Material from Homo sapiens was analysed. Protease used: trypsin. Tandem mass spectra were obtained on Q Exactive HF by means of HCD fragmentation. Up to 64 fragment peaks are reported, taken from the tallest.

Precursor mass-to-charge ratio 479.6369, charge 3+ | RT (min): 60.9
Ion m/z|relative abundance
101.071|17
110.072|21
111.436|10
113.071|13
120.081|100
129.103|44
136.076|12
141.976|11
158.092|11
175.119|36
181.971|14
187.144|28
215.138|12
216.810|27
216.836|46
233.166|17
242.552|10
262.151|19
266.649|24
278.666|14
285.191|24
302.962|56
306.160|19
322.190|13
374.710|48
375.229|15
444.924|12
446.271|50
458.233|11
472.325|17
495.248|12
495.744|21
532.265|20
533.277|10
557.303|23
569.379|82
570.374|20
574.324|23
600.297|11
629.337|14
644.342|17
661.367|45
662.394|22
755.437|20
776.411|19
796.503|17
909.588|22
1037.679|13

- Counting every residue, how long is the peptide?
  Number of residues: 13.

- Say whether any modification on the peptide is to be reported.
  Negative.

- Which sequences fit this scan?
  ITGQKLNIPAILR
Chance of being right: 0.99
Close rivals: none

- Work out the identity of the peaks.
  y1 +R: 175.119
y4 +AIL: 472.325
y5 +P: 569.379
y5^2: 285.191
y7 +NI: 796.503
y8 +L: 909.588
y9 +K: 1037.679
b2 +IT: 215.138
b7: 755.437
y1-17: 158.092
a2: 187.144
Imm-Q: 101.071

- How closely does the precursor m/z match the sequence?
  Taking 479.6364 as the calculated m/z, the error equals +1.0 ppm.